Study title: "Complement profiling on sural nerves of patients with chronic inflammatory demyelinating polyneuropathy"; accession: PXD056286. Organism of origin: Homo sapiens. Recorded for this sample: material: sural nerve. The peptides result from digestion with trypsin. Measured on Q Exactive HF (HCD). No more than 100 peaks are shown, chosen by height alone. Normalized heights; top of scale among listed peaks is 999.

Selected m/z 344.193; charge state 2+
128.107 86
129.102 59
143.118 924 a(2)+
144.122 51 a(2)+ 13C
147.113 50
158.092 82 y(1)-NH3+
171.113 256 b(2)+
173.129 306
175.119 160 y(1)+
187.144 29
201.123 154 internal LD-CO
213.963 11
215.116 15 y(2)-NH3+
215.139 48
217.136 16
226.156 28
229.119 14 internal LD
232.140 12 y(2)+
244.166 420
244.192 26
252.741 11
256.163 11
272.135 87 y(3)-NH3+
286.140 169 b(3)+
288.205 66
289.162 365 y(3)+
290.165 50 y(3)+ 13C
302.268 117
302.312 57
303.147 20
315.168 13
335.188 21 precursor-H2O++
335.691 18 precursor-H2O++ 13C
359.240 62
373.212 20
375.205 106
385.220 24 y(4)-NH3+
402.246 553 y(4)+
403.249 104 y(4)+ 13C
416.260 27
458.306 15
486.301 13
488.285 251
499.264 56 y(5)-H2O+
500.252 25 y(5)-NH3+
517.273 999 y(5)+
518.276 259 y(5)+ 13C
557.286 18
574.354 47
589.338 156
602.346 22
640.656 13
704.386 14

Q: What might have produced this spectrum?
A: GLDLGGR, probability 0.99